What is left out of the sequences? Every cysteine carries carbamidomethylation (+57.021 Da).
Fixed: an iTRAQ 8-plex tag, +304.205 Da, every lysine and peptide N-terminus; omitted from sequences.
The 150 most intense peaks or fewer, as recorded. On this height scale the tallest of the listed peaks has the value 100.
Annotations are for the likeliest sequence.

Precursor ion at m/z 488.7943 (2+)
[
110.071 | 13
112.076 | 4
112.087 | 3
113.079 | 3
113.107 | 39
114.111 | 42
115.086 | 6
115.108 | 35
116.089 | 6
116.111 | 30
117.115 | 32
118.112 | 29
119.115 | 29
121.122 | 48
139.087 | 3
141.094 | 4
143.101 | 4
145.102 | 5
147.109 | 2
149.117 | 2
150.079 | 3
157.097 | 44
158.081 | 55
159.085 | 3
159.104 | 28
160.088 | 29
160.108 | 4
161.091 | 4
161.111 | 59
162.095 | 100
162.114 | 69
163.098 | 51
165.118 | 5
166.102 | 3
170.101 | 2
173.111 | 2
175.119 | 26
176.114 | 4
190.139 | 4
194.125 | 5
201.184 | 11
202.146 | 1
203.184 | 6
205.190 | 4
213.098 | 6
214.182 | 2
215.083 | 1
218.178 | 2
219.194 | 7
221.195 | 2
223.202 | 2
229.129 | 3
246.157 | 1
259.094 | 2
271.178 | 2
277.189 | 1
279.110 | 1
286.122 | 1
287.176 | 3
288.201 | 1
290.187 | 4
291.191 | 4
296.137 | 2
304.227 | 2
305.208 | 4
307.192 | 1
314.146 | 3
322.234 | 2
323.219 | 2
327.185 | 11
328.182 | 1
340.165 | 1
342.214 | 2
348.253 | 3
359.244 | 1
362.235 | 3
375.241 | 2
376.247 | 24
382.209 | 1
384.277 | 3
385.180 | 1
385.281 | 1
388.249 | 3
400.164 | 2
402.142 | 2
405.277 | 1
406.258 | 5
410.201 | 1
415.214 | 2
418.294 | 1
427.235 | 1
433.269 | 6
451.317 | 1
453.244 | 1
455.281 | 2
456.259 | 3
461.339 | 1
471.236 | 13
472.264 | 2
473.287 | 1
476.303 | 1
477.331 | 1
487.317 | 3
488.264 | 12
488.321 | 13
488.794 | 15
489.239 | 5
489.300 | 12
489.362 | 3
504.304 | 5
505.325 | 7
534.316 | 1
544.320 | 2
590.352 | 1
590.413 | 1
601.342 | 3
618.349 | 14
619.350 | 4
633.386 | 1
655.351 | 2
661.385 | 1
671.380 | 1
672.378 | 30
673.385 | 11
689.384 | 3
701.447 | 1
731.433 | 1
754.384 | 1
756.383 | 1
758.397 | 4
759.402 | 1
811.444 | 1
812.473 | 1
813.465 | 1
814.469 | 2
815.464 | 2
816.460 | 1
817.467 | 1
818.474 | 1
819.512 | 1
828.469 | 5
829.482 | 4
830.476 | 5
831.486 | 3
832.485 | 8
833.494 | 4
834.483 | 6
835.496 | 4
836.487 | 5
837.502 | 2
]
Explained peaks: 175.119 y1 +R, 246.157 y2 +A, 359.244 y3 +L, 473.287 y4 +N, 544.320 y5 +A, 362.235 b1 +G, 433.269 b2 +A, 504.304 b3 +A, 618.349 b4 +N, 731.433 b5 +L, 229.129 y2-NH3, 342.214 y3-NH3, 456.259 y4-NH3, 405.277 a2, 590.352 a4, 488.794 precursor^2, 112.087 R-NH3 immonium, 113.107 reporter, 114.111 reporter, 115.108 reporter, 116.111 reporter, 117.115 reporter, 118.112 reporter, 119.115 reporter, 121.122 reporter, 489.300 precursor^2 M+1, 619.350 b4 M+1
Proposed peptide: GAANLAR - fairly high, 90%
PTMs: only the fixed ones | Elemental formula: C34[13C]7H73N14[15N]O12 | Calculated monoisotopic mass: 975.5768 Da | Share of listed intensity explained: 31% | Bonds covered: 6 of 6 | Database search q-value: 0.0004 | Protein: formate--tetrahydrofolate ligase (FTHFS, B7G9X0) | Location: 464-470 | Observed mass: 975.574 Da

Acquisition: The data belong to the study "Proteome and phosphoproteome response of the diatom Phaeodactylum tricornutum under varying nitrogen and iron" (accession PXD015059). The sample was prepared from Phaeodactylum tricornutum. For digestion, trypsin was used. Mass spectrometer used: LTQ Orbitrap Velos.